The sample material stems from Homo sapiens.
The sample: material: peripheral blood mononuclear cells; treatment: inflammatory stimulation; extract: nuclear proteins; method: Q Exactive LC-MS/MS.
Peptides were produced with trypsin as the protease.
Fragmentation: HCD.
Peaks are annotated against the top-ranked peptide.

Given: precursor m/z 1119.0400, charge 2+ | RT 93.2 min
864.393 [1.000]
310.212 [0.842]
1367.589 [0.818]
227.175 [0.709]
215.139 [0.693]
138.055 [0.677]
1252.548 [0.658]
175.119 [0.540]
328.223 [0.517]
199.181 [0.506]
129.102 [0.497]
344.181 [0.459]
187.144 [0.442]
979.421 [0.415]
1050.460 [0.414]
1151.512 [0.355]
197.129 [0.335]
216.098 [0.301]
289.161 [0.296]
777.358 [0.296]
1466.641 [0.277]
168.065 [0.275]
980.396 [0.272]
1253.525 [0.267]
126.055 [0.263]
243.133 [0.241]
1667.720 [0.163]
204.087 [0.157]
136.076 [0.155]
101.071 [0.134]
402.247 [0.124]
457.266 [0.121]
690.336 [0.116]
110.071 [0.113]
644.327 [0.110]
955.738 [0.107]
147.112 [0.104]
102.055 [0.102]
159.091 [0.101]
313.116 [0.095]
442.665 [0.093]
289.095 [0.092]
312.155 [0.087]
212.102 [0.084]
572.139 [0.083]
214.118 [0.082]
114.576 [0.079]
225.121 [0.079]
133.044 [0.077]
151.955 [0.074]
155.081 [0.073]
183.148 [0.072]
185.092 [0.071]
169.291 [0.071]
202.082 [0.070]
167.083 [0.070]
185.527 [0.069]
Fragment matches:
- 175.119: y1 +R
- 289.161: y2 +N
- 402.247: y3 +I
- 690.336: y5 +C(+57.02)Q
- 777.358: y6 +S
- 864.393: y7 +S
- 979.421: y8 +N(+0.98)
- 1050.460: y9 +A
- 1151.512: y10 +T
- 1252.548: y11 +T
- 1367.589: y12 +D
- 1466.641: y13 +V
- 1667.720: y15 +SN
- 227.175: b2 +IL
- 328.223: b3 +T
- 310.212: b3-H2O
- 199.181: a2
- 187.144: internal LT-CO
- 197.129: internal LT-H2O
- 202.082: internal SN
- 214.118: internal NV
- 215.139: internal LT
- 225.121: internal LE-H2O
- 243.133: internal LE
- 289.095: internal C(+57.02)Q
- 344.181: internal TLE
- 457.266: internal LTLE
- 101.071: imm. Q
- 102.055: imm. E
- 133.044: imm. C(cam)
Leading candidate: ILTLESNVDTTAN(+0.98)SSC(+57.02)QINR
Estimated confidence: high
Chemical formula: C90H153N27O37S; Precursor mass error: +0.6 ppm; Intensity explained: 71%; Bonds covered: 15 of 19; Source protein: Striatin (STRN, O43815); Position in protein: 650-669; Protein's organism: Homo sapiens; Order taken from the database: L4-E5, S6-N7, C16-Q17